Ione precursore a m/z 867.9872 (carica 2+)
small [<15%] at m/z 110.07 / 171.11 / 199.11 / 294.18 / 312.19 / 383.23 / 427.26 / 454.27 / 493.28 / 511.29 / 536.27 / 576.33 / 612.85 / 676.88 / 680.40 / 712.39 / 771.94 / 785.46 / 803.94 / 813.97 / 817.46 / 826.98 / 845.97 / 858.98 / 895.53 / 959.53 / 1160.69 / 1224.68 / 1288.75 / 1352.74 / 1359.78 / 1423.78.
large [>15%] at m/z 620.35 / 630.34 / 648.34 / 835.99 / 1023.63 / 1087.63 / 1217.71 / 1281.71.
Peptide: TPIAAGHPSM(ox)NLLLRK
Probability correct: 90%
Could also be: none found
Elemental formula: C76H131N23O21S; Monoisotopic mass: 1733.9611 Da; Intensity explained: 84%; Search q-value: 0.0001; Species: Homo sapiens; Order not fixed by the main ion series: P8-K16
Annotation:
m/z 835.99: p-CH4SO++
m/z 1087.63: y9
m/z 1023.63: y9-CH4SO
m/z 620.35: a7
m/z 648.34: b7
m/z 1281.71: y11
m/z 1217.71: y11-CH4SO
m/z 630.34: b7-H2O
m/z 383.23: b4
m/z 858.98: p-H2O++
m/z 1288.75: y12-CH4SO
m/z 312.19: b3
m/z 712.39: y13++
m/z 1352.74: y12
m/z 454.27: b5
m/z 1224.68: y10
m/z 1359.78: y13-CH4SO
m/z 817.46: y15++
m/z 493.28: b6-H2O
m/z 680.40: y13-CH4SO++
m/z 199.11: b2
m/z 1423.78: y13
m/z 511.29: b6
m/z 785.46: y15-CH4SO++
m/z 1160.69: y10-CH4SO
m/z 676.88: y12++
m/z 612.85: y10++
m/z 171.11: a2
m/z 110.07: H immonium
m/z 294.18: b3-H2O

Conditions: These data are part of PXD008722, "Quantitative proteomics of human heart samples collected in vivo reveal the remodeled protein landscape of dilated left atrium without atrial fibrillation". Sample species: Homo sapiens. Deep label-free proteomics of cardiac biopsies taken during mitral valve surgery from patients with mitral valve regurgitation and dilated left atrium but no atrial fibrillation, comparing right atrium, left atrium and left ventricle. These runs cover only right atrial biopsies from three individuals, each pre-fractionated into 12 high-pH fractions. The digest was prepared with trypsin. Run on Q Exactive, fragmented with HCD.